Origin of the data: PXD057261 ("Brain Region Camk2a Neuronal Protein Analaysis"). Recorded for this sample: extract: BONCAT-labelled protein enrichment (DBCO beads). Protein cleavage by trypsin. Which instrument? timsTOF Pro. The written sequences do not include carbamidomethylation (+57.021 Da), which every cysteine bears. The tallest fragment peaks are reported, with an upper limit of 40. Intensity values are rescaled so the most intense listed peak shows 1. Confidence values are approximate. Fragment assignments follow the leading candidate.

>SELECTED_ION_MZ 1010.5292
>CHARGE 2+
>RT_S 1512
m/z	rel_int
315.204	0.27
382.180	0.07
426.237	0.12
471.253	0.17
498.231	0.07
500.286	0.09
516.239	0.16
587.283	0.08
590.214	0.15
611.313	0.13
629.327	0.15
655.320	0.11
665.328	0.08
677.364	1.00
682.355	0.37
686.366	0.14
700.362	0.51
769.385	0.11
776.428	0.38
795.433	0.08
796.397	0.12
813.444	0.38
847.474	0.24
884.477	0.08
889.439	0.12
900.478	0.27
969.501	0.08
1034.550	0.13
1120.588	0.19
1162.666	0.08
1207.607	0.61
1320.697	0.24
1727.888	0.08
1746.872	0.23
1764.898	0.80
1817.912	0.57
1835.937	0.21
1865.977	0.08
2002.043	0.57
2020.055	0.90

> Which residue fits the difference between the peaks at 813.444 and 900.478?
Subtraction gives 87.034, which matches the residue mass of serine (S) (87.032).

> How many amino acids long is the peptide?
It contains 20 residues.

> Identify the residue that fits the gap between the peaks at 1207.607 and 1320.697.
For a gap of 113.090, the match is leucine or isoleucine (L/I), with residue mass 113.084.

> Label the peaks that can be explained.
315.20 -> y3, 677.36 -> y6, 776.43 -> y7, 847.47 -> y8, 1120.59 -> y10, 1207.61 -> y11, 1320.70 -> y12, 1764.90 -> y17, 1835.94 -> y18, 471.25 -> b5, 629.33 -> b7, 700.36 -> b8, 813.44 -> b9, 900.48 -> b10, 426.24 -> y4-NH3, 1746.87 -> y17-H2O, 1817.91 -> y18-H2O, 611.31 -> b7-H2O, 682.36 -> b8-H2O, 795.43 -> b9-H2O, 969.50 -> b11-H2O, 2020.06 -> precursor

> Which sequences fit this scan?
AIAQSGTALSSWAVSFQPAK
Probability: 0.99

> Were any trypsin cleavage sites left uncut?
No, none.

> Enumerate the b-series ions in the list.
b5, b7, b8, b9 and b10.